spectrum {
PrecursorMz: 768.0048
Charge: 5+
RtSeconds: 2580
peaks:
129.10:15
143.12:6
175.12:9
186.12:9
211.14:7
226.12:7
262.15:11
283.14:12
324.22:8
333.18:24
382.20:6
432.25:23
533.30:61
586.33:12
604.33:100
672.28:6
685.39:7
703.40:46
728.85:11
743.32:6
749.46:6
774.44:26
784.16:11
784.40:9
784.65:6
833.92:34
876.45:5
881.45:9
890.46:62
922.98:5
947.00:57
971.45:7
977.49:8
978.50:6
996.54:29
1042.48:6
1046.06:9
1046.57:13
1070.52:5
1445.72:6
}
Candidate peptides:
1) GKDYSFSSVRVETPLLLVVN(deam)GKPQGSSSQAVATVASR (prob. 0.80)
Measured neutral mass: 3834.988 Da
Peak assignments:
mz,ion
175.12,y1
186.12,b2
211.14,internal PL
226.12,internal PQ
262.15,y2
283.14,b3-H2O
324.22,internal PLL
333.18,y3
432.25,y4
533.30,y5
586.33,y6-H2O
604.33,y6
685.39,y7-H2O
703.40,y7
728.85,b13²⁺
774.44,y8
833.92,b15²⁺
881.45,b16-H2O²⁺
890.46,b16²⁺
922.98,y19²⁺
947.00,b17²⁺
971.45,b9
996.54,b18²⁺
1046.06,b19²⁺
1046.57,b19²⁺ 13C
1445.72,y15

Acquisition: This sample is of Homo sapiens origin. The peptides come from proteins digested with trypsin. Fragmented by HCD.